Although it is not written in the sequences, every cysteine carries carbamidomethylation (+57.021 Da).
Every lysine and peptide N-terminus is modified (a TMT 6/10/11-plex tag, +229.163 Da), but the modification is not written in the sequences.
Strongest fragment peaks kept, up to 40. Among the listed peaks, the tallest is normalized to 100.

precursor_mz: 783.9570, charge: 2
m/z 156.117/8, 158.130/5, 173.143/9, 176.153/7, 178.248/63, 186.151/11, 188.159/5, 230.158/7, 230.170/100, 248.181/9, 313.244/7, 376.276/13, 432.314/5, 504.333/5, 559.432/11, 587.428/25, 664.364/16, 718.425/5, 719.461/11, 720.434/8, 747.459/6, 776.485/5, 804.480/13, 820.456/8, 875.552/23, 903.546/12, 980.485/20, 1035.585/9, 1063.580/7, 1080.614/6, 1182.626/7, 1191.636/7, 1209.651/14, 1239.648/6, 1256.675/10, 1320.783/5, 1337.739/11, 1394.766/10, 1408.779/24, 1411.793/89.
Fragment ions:
tag ion: 230.17
y1: 376.28
y2: 504.33
a1: 559.43
b1: 587.43
y3: 664.36
a2: 719.46
b2: 747.46
a3: 776.49
b3: 804.48
y5: 820.46
a4: 875.55
b4: 903.55
y6: 980.49
a5: 1035.59
b5: 1063.58
b6: 1191.64
Leading candidate: KCGVCQK
Chance of being right: 99%
Molecular formula: C58[13C]12H122N15[15N]3O17S2; Bond coverage: 6 of 6; Protein match: Cysteine and glycine-rich protein 1 (CSRP1, P21291); Position in protein: 9-15; Measured neutral mass: 1565.899 Da; Order not shown by the fragments: none

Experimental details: Sample: Homo sapiens. Sample conditions: material: secretome (cell culture supernatant). Cleaved with trypsin. Which instrument? Q Exactive.